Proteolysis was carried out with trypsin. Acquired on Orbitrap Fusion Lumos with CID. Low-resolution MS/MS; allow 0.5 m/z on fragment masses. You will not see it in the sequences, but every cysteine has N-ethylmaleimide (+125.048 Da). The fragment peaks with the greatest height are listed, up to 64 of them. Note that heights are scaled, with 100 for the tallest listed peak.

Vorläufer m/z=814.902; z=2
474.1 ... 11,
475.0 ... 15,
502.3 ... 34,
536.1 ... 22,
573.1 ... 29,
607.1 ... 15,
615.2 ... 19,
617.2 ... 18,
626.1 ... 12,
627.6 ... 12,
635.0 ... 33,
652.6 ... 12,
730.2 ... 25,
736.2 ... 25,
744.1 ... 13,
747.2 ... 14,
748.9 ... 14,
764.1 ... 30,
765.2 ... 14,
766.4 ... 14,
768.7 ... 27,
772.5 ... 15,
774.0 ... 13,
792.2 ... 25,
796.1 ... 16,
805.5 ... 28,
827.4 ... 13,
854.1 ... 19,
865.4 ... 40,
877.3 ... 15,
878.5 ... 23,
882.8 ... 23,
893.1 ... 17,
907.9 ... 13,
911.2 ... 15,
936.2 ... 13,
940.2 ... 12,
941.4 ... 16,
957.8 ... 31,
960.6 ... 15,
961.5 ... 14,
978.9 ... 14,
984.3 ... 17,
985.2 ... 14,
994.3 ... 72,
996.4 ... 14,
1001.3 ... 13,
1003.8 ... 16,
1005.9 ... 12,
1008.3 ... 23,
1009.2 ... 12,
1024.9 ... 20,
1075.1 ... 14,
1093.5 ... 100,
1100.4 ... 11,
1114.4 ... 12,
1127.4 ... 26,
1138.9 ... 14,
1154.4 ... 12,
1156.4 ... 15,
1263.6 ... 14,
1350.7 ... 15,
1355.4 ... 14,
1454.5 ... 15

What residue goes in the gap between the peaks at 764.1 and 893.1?
Gap of 129.0 observed, consistent with residue mass 129.0 for glutamate (E).

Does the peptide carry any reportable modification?
None to report.

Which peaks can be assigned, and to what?
mz,ion
502.3,y4+
573.1,y5+
736.2,y6+
865.4,y7+
994.3,y8+
1093.5,y9+
1263.6,y11+
1350.7,y12+
536.1,b5+
635.0,b6+
764.1,b7+
893.1,b8+
1127.4,b10+
1355.4,b12+
1454.5,b13+
617.2,b6-H2O+
607.1,a6+
765.2,b7+ isotope

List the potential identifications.
1) MFSGIVEEYAEVVR [99%]

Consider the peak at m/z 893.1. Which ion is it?
The identity of the m/z 893.1 peak is b8+: the first 8 residues (MFSGIVEE), charge 1+.